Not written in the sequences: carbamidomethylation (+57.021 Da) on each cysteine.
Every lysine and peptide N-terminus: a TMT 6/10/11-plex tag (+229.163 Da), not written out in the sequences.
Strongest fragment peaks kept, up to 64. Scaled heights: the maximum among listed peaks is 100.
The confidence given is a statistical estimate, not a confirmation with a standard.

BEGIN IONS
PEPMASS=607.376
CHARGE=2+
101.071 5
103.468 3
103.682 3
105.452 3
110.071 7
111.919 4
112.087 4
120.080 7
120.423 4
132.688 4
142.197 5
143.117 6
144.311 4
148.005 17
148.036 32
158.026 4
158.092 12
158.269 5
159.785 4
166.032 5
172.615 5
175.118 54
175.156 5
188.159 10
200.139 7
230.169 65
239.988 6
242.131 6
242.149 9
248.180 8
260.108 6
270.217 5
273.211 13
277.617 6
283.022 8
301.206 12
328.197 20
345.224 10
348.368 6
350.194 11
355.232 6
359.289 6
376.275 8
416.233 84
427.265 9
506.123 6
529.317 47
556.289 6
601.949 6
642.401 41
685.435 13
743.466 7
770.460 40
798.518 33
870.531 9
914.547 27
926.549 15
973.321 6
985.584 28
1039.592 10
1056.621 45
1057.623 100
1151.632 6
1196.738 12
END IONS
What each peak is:
175.118 y1
345.224 y3
685.435 y6
798.518 y7
301.206 b1
416.233 b2
529.317 b3
642.401 b4
770.460 b5
926.549 b7
158.092 y1-NH3
328.197 y3-NH3
427.265 y4-NH3
273.211 a1
242.149 int LQ
355.232 int ILQ
101.071 imm(Q)
112.087 imm(R-NH3)
230.169 tag ion
Best hit: ADILQVGLR
Conf.: 99%
Elemental formula: C51[13C]4H97N14[15N]O15; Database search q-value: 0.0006; From protein: Polyadenylate-binding protein-interacting protein 1 (Paip1, Q8VE62); Taxon: Mus musculus; Precursor neutral mass: 1212.737 Da

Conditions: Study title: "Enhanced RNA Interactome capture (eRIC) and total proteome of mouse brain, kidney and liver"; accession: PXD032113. Species: Mus musculus. Sample details: strain: C57BL/6J; genotype: wild type. The protein sample was treated with trypsin for digestion. Data were collected on Orbitrap Fusion Lumos.